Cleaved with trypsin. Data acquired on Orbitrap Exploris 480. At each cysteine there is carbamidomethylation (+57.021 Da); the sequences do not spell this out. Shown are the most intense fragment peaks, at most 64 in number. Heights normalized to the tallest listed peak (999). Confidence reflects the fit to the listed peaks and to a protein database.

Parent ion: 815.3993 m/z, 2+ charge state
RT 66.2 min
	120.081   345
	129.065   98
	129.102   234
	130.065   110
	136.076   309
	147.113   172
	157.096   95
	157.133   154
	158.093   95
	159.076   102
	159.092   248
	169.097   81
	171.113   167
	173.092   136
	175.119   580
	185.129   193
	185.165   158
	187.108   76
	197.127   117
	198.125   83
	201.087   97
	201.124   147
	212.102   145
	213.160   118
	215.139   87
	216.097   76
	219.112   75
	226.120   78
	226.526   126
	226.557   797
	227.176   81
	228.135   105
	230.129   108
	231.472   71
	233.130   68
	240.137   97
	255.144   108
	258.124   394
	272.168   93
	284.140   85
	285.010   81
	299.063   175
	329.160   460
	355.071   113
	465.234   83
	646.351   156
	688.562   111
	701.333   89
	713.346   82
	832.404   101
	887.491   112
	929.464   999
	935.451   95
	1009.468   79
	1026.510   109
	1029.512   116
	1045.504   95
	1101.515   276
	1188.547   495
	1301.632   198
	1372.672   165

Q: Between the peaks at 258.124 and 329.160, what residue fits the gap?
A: Spacing 71.036 -> alanine (A), residue mass 71.037.

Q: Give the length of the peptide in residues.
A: Its length is 16 residues.

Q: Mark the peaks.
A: 175.119: y1 +R, 646.351: y6, 929.464: y9 +PAD, 465.234: y9 2+, 1101.515: y11 +GD, 1188.547: y12 +S, 1301.632: y13 +L, 1372.672: y14 +A, 258.124: b2 +WA, 329.160: b3 +A, 158.093: y1-NH3, 713.346: y15-H2O 2+, 230.129: a2, 157.133: AL-CO internal, 169.097: PA internal, 173.092: AT internal, 185.129: AL internal, 201.124: LS internal, 159.092: imm(W)

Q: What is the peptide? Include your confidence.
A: {"WAALSGDPADIAATDR": 0.99}

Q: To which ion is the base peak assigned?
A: The peak at m/z 929.464 is y9: the last 9 residues (PADIAATDR), charge 1+.